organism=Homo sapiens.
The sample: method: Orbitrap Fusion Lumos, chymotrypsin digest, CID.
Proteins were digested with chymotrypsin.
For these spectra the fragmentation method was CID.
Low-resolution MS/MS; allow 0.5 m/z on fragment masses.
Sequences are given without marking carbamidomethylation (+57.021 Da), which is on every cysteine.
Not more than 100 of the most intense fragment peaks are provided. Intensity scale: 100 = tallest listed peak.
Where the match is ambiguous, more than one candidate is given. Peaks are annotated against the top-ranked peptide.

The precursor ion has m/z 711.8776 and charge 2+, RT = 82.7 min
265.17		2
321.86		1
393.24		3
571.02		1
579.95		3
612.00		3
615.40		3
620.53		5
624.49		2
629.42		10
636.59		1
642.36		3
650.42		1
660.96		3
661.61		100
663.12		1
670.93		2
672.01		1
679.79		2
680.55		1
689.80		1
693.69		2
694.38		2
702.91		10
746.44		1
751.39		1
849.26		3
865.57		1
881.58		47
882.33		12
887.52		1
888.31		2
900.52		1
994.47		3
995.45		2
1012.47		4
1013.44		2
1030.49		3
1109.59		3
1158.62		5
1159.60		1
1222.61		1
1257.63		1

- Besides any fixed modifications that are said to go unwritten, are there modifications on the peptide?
  No, there is none to report.

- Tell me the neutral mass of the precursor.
  1421.741 Da; that is (m/z − 1.00728) times 2.

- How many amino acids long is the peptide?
  It has 13 residues.

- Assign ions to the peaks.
  y2 +VF 265.17 | y3 +K 393.24 | y9 994.47 | y10 +D 1109.59 | y11++ +I 612.00 | b10 1030.49 | b11 +K 1158.62 | b11++ 579.95 | b12 +V 1257.63 | b12++ 629.42 | b10-H2O 1012.47 | p-H2O++ 702.91 | y9 13C 995.45 | b11 13C 1159.60

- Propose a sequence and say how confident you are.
  1. VTIDENTGSIKVF - 99%

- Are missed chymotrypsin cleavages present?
  Missed cleavages: none.

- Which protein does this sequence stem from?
  Desmocollin-2 (DSC2, Q02487), residues 518 to 530.